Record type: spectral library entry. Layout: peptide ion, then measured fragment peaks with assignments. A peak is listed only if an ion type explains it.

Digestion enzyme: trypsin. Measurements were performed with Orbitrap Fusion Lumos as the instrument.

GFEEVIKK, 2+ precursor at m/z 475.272
<pre>
102.055; 5 = Imm-E
120.081; 39 = Imm-F
129.102; 29 = y1-H2O
130.086; 8 = y1-NH3
147.113; 13 = y1
177.102; 100 = a2
201.125; 1 = internal EV-CO
205.097; 22 = b2
229.118; 4 = internal EV
231.097; 2 = internal EE-CO
241.081; 2 = internal EE-H2O
242.186; 9 = internal IK
249.124; 3 = internal FE-CO
257.196; 5 = y2-H2O
258.180; 1 = y2-NH3
259.092; 8 = internal EE
275.207; 21 = y2
277.116; 4 = internal FE
334.140; 5 = b3
340.148; 4 = internal EEV-H2O
358.160; 16 = internal EEV
373.227; 2 = y6(2+)
388.291; 12 = y3
463.182; 3 = b4
471.245; 3 = internal EEVI
487.359; 14 = y4
534.258; 1 = a5
562.250; 2 = b5
598.392; 3 = y5-H2O
616.400; 19 = y5
727.433; 26 = y6-H2O
728.424; 5 = y6-NH3
745.444; 54 = y6
892.512; 9 = y7
</pre>
Estimated probability: 0.99

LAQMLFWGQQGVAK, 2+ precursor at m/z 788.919
<pre>
101.071; 36 = Imm-Q
120.081; 100 = Imm-F
157.133; 14 = a2
185.128; 14 = b2
201.123; 10 = y2-NH3
218.150; 18 = y2
313.187; 57 = b3
331.141; 14 = internal AQM
374.240; 25 = y4
444.225; 18 = b4
485.273; 12 = y5-NH3
687.378; 61 = y7
873.455; 66 = y8
1020.525; 71 = y9
1133.609; 36 = y10
1264.645; 21 = y11
</pre>
Estimated probability: 0.99